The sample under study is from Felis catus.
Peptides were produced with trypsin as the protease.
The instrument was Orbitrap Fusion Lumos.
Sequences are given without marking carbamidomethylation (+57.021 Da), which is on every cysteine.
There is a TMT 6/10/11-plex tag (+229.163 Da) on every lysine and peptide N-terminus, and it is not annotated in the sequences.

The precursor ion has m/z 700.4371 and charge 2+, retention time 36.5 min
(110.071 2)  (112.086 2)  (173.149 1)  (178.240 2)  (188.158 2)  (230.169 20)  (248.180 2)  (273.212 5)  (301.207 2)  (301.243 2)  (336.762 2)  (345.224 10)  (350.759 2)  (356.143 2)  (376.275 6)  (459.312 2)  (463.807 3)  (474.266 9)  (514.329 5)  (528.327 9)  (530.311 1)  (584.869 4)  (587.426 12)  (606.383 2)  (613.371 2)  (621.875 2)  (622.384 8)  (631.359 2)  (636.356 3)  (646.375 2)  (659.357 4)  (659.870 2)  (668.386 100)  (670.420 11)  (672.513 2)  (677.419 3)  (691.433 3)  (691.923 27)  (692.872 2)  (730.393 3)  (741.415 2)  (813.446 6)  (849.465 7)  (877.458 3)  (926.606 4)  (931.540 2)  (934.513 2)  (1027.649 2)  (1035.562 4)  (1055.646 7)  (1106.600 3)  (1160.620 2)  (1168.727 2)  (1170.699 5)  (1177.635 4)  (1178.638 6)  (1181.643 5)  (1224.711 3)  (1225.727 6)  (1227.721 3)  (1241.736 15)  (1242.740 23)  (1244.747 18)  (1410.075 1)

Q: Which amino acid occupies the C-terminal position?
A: Arginine [R].

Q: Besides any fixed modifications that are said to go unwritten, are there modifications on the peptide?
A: None to report.

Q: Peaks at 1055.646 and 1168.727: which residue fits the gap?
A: Difference 113.081, in line with leucine or isoleucine (L/I) (residue mass 113.084).

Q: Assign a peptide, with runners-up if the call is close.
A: KLPEELGR [99%]

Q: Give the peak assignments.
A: 345.224 y3 | 474.266 y4 | 813.446 y7 | 587.426 b1 | 926.606 b4 | 463.807 b4++ | 1055.646 b5 | 528.327 b5++ | 1168.727 b6 | 584.869 b6++ | 672.513 a2 | 1027.649 a5 | 691.433 p-H2O++ | 691.923 p-NH3++ | 356.143 internal PEE | 112.086 immonium R-NH3 | 230.169 intact tag
Likely co-fragmented peptide: ATQEAFM[+15.9949]K, charge 2, m/z 700.39; its peaks: 376.275 y1 | 530.311 b3 | 659.357 b4 | 730.393 b5 | 741.415 y4 | 877.458 b6